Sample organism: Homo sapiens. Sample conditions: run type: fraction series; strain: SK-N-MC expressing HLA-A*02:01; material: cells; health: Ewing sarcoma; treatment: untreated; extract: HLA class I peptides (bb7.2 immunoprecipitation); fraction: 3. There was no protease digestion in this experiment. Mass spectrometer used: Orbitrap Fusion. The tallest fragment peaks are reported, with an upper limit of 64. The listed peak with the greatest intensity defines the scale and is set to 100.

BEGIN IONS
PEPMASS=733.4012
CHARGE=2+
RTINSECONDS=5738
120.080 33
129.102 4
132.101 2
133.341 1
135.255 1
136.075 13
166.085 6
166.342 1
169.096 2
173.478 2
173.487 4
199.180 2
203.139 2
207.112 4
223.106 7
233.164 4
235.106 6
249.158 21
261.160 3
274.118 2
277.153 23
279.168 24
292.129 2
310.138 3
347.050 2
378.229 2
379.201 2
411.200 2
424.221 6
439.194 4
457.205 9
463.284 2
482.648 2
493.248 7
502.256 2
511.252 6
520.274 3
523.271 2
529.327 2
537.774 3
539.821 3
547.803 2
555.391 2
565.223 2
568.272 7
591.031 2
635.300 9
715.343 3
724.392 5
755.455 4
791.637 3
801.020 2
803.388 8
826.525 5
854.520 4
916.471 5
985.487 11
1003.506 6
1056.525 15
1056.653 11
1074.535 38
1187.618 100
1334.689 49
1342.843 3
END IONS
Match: KVYEDPALSAIFL
Conf.: confident
Other contenders: none close
Elemental formula: C70H108N14O20; Intensity explained: 64%; Measured neutral mass: 1464.788 Da
Peak labels: Imm-F (120.080), y_1 (132.101), Imm-Y (136.075), internal-PA (169.096), y_2-H2O (261.160), y_2 (279.168), y_4 (463.284), b_9-H2O++ (493.248), b_9++ (502.256), b_4 (520.274), b_10++ (537.774), b_5 (635.300), precursor-H2O++ (724.392), b_7 (803.388), b_8 (916.471), b_9-H2O (985.487), b_9 (1003.506), b_10-H2O (1056.525), b_10 (1074.535), b_11 (1187.618), b_12 (1334.689)